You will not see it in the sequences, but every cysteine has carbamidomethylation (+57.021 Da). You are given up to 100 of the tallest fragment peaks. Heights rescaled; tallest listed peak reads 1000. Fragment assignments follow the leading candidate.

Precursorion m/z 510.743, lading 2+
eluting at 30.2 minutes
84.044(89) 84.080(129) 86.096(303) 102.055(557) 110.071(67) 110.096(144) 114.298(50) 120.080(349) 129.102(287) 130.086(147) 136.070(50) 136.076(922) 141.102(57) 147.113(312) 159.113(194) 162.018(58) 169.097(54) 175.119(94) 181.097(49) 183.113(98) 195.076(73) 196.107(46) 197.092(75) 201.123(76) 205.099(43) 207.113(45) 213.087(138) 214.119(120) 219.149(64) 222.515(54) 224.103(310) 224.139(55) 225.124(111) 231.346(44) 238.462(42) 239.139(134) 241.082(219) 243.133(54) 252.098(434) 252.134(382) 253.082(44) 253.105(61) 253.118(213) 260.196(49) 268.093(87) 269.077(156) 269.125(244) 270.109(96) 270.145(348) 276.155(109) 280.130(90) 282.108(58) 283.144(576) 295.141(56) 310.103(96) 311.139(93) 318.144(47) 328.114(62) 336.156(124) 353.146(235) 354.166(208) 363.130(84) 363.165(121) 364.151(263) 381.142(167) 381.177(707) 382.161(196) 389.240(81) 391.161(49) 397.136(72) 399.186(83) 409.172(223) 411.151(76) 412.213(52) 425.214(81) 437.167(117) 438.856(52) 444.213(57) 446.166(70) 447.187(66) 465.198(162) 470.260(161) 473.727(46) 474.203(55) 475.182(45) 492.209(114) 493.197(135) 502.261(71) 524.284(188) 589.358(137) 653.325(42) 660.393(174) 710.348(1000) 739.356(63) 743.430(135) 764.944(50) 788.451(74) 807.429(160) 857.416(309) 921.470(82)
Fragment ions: 710.348 y6; 136.076 immonium Y; 283.144 a2; 102.055 immonium E; 120.080 immonium F; 857.416 y7; 524.284 y4; 175.119 y1; 311.139 b2; 84.044 immonium E-H2O; 425.214 y3; 653.325 y5
Candidates:
  YFGEVSYR (prob. 99%)
Elemental formula: C48H65N11O14; Calculated monoisotopic mass: 1019.4712 Da; Share of listed intensity explained: 28%; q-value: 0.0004; Order not shown by the fragments: S6-Y7

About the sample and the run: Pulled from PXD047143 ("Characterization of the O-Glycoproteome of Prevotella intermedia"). Sampled organism(s): Prevotella intermedia ATCC 25611 = DSM 20706. Sample conditions: strain: ATCC 25611. Cleavage enzyme: trypsin. MS/MS acquired on Orbitrap Fusion Lumos.